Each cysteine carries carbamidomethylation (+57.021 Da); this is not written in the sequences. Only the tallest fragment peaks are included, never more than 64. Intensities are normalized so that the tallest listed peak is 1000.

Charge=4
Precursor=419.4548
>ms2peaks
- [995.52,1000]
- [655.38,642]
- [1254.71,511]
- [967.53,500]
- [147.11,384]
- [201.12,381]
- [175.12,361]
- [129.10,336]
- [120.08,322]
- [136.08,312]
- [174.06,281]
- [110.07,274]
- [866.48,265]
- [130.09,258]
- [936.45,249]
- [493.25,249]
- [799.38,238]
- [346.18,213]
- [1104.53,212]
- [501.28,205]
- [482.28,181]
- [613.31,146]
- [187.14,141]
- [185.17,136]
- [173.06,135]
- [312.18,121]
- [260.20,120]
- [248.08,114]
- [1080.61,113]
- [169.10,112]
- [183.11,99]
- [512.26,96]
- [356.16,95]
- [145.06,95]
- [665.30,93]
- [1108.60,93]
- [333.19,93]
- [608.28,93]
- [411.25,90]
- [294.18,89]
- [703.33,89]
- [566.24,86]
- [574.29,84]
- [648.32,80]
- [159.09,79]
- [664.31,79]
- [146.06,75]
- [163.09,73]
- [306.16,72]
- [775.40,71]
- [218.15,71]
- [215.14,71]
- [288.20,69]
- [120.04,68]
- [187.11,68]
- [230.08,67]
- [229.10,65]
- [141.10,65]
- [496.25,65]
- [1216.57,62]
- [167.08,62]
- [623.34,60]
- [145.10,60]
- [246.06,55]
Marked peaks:
ion	m/z
y1	175.12
y4	512.26
y5	613.31
y6	799.38
y7	936.45
y9	1104.53
y10-H2O²⁺	608.28
a2	187.11
Imm-H	110.07
Imm-W	159.09
Matches: {"VDLNEPAHWTHAER": "90%"}
Chemical formula: C73H107N23O23 | Calculated monoisotopic mass: 1673.7910 Da | Error: -0.5 ppm | Backbone bonds with an ion: 6 of 13 | Observed mass: 1673.790 Da | Order not fixed by the main ion series: V1-E5, P6-A7, H11-E13

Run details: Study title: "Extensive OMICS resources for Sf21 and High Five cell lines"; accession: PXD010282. Organisms in this study: Spodoptera frugiperda and Trichoplusia ni. Conditions of this sample: strain: Sf21; material: cells; extract: tryptic peptides, high pH reversed-phase prefractionated; method: MaxQuant Andromeda peak list, HCD FTMS. The digesting enzyme was trypsin. Where isotope peaks gave a fragment's charge, it was converted to its singly charged m/z.